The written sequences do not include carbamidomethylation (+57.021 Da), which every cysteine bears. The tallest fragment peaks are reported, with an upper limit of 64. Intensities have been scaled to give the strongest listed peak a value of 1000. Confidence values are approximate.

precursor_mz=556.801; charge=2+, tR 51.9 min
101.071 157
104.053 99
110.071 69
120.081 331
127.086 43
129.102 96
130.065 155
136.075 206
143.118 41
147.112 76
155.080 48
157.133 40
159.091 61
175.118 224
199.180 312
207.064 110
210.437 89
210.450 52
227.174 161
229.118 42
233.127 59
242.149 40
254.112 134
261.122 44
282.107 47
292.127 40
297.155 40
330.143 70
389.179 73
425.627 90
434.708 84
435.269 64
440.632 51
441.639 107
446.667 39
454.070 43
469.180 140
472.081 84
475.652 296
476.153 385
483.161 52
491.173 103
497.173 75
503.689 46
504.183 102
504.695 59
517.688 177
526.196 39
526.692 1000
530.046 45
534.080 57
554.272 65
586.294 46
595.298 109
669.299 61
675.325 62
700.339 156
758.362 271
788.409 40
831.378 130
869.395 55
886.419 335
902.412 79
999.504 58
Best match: LLQYCFLR
Probability: 0.99
Modifications: only the fixed ones
Chemical formula: C52H81N13O12S
Intensity explained: 30%
Measured neutral mass: 1111.587 Da
What each peak is:
  175.118 y1
  435.269 y3
  595.298 y4
  758.362 y5
  886.419 y6
  999.504 y7
  227.174 b2
  869.395 y6-NH3
  199.180 a2
  101.071 imm(Q)
  120.081 imm(F)
  136.075 imm(Y)

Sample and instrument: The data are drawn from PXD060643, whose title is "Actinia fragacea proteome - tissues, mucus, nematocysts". The sample was taken from Actinia fragacea. Proteins were cut into peptides with trypsin. Spectrometer: Q Exactive HF.